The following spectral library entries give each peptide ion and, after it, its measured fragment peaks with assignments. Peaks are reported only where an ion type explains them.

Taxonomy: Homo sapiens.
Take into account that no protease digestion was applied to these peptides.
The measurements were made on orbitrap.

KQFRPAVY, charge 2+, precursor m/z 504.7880
120.0812 / 257 (immonium F)
136.0762 / 1000 (immonium Y)
182.0817 / 575 (y1+)
239.1510 / 24 (b2-H2O+)
240.1347 / 48 (b2-NH3+)
414.2490 / 46 (b7++)
472.2704 / 82 (internal FRPA)
496.2714 / 60 (parent-NH3++)
711.3973 / 36 (b6-NH3+)
728.4159 / 49 (b6+)
752.4095 / 262 (y6+)
799.4933 / 33 (a7+)
827.4885 / 56 (b7+)
863.4392 / 37 (y7-NH3+)
880.4686 / 379 (y7+)
Confidence in the match: 0.98

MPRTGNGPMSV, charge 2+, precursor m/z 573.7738
87.0555 / 36 (immonium N)
104.0529 / 413 (immonium M)
118.0864 / 174 (y1+)
127.0866 / 33 (internal GP-CO)
155.0809 / 64 (internal GP)
187.1071 / 140 (y2-H2O+)
201.1048 / 114 (a2+)
205.1182 / 721 (y2+)
229.0998 / 78 (b2+)
254.1615 / 30 (internal PR)
349.1574 / 48 (b7-NH3++)
357.6704 / 87 (b7++)
385.2013 / 103 (b3+)
397.1916 / 188 (b8-H2O++)
397.6894 / 253 (b8-NH3++)
415.1979 / 27 (y4-H2O+)
433.2073 / 30 (y4+)
463.2092 / 21 (b9-NH3++)
515.2345 / 40 (b10++)
583.2927 / 110 (internal PRTGNG)
657.3120 / 229 (b6+)
686.3379 / 155 (a7+)
696.3167 / 81 (b7-H2O+)
714.3334 / 1000 (b7+)
811.3793 / 592 (b8+)
914.4327 / 859 (a9+)
918.4360 / 73 (y9+)
924.4077 / 64 (b9-H2O+)
942.4251 / 777 (b9+)
1011.4320 / 55 (b10-H2O+)
1015.4926 / 300 (y10+)
1029.4464 / 74 (b10+)
Confidence in the match: 0.99

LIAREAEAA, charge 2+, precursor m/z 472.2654
84.0452 / 104 (immonium E-H2O)
86.0973 / 1000 (immonium L/I)
90.0554 / 198 (y1+)
102.0556 / 126 (immonium E)
112.0873 / 33 (immonium R-NH3)
161.0923 / 258 (y2+)
199.1809 / 470 (a2+)
227.1758 / 110 (b2+)
272.1212 / 33 (y3-H2O+)
392.2217 / 11 (b7++)
428.2268 / 21 (internal AREA)
626.3965 / 29 (a6+)
628.3042 / 94 (y6-H2O+)
646.3218 / 24 (y6+)
654.3970 / 102 (b6+)
699.3394 / 52 (y7-H2O+)
717.3510 / 503 (y7+)
755.4434 / 115 (a7+)
783.4368 / 564 (b7+)
826.4764 / 19 (a8+)
830.4379 / 91 (y8+)
854.4744 / 93 (b8+)
Confidence in the match: 0.99